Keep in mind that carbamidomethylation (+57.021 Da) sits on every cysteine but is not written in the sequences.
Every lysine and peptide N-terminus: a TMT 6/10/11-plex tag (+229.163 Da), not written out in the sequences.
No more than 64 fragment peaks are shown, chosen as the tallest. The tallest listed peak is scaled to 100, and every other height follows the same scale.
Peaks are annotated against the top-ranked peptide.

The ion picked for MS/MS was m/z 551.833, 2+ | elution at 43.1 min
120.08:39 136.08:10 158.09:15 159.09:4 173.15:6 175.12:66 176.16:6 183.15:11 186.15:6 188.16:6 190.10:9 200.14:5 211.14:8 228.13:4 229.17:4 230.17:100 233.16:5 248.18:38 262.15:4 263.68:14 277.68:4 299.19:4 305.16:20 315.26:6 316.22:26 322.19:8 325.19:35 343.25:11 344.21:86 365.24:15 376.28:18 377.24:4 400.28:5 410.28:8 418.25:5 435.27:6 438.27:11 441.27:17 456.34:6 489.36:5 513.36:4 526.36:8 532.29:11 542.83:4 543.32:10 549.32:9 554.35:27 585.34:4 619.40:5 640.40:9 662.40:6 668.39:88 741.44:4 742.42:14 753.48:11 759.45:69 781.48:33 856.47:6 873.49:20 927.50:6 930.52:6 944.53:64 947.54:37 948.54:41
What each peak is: 175.12 y1 +R; 322.19 y2 +F; 435.27 y3 +L; 549.32 y4 +N; 662.40 y5 +L; 759.45 y6 +P; 344.21 b1 +N; 441.27 b2 +P; 554.35 b3 +L; 668.39 b4 +N; 781.48 b5 +L; 158.09 y1-NH3; 305.16 y2-NH3; 418.25 y3-NH3; 532.29 y4-NH3; 742.42 y6-NH3; 316.22 a1; 526.36 a3; 640.40 a4; 753.48 a5; 542.83 precursor-H2O²⁺; 543.32 precursor-NH3²⁺; 183.15 int. PL-CO; 200.14 int. LN-CO; 211.14 int. PL; 228.13 int. LN; 325.19 int. PLN; 438.27 int. PLNL; 585.34 int. PLNLF; 120.08 Imm-F; 230.17 intact tag
Candidate sequences: {"NPLNLFR": "99%"}
Modifications: only the fixed ones
Intensity explained: 66%
Backbone bonds with an ion: 6 of 6
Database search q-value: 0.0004
Neutral mass: 1101.651 Da
Order not fixed by the main ion series: none

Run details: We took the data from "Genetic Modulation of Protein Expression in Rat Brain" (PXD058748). The sample analysed here came from Rattus norvegicus. The proteins had been digested by trypsin. Fragmentation: HCD; instrument: Orbitrap Fusion.